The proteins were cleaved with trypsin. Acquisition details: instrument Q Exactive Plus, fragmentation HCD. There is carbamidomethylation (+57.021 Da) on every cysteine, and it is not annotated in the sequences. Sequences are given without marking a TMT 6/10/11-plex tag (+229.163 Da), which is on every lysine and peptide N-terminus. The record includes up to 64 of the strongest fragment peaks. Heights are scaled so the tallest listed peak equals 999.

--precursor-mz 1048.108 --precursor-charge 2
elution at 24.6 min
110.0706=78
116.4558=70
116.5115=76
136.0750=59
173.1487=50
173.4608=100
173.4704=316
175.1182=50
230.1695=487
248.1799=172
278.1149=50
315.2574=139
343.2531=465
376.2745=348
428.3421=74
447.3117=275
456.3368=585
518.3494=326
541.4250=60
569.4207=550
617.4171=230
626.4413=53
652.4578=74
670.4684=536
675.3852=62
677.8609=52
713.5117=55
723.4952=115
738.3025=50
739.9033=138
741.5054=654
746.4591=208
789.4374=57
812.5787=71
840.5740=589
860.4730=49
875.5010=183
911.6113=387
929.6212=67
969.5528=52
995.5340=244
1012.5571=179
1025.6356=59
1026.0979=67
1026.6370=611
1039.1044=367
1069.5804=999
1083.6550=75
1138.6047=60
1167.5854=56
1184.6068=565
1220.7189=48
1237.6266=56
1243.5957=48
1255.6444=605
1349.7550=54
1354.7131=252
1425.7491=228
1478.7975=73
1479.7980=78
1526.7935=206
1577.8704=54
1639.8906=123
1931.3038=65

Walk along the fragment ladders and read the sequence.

The precursor has m/z 1048.108 and charge 2+, which gives a neutral mass of 2094.201 Da.

y ions, from the C-terminus, starting at water plus a proton (19.018):
y1 376.2745: +357.2567 = K(+229.16)
y2 447.3117: +71.0372 = A
y3 518.3494: +71.0377 = A
y4 617.4171: +99.0677 = V
y5 746.4591: +129.0420 = E
y6 875.5010: +129.0419 = E
y7 1012.5571: +137.0561 = H
y8 1069.5804: +57.0233 = G
y9 1184.6068: +115.0264 = possibly D
y10 1255.6444: +71.0376 = A
y11 1354.7131: +99.0687 = V
y12 1425.7491: +71.0360 = A
y13 1526.7935: +101.0444 = T
y14 1639.8906: +113.0971 = L/I
Gap from the last y ion to MH+: 455.32 = possibly L/I + L/I, after taking off the terminal +229.16

With a proton (1.007) as the starting point, the b ladder from the N-terminus reads:
b1 343.2531: +342.2458 = L/I with the terminal +229.16
b2 456.3368: +113.0837 = L/I
b3 569.4207: +113.0839 = L/I
b4 670.4684: +101.0477 = T
b5 741.5054: +71.0370 = A
b6 840.5740: +99.0686 = V
b7 911.6113: +71.0373 = A
b8 1026.6370: +115.0257 = possibly D
b9 1083.6550: +57.0180 = G
b10 1220.7189: +137.0639 = H
b11 1349.7550: +129.0361 = E
b12 1478.7975: +129.0425 = E
b13 1577.8704: +99.0729 = V
From the final b ion to the whole peptide (MH+ minus water): 499.33 = a stretch of undetermined residues

Result: LLLTAVA<gap 115.0257>GHEEVAAK, incomplete where a mass is shown. Each L may be isoleucine.

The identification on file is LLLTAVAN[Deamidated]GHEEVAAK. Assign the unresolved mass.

115.0257: N[Deamidated], 115.027 by calculation
Peptide mass: 2094.209 Da (calculated).

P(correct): 0.99
Interpreted peaks:
1069.5804,y8
741.5054,b5
1026.6370,b8
1255.6444,y10
840.5740,b6
456.3368,b2
1184.6068,y9
569.4207,b3
670.4684,b4
230.1695,intact tag
343.2531,b1
911.6113,b7
1039.1044,precursor-H2O^2
376.2745,y1
518.3494,y3
447.3117,y2
1354.7131,y11
995.5340,y7-NH3
617.4171,y4
1425.7491,y12
746.4591,y5
1526.7935,y13
875.5010,y6
1012.5571,y7
315.2574,a1
739.9033,b12^2
1639.8906,y14
723.4952,b5-H2O
1479.7980,b12 13C
110.0706,Imm-H
1083.6550,b9
428.3421,a2
652.4578,b4-H2O
1478.7975,b12
812.5787,a6
675.3852,b11^2
541.4250,a3
789.4374,b13^2
1237.6266,y10-H2O
1167.5854,y9-NH3
713.5117,a5
1349.7550,b11
1577.8704,b13
677.8609,y11^2
860.4730,b15^2
1220.7189,b10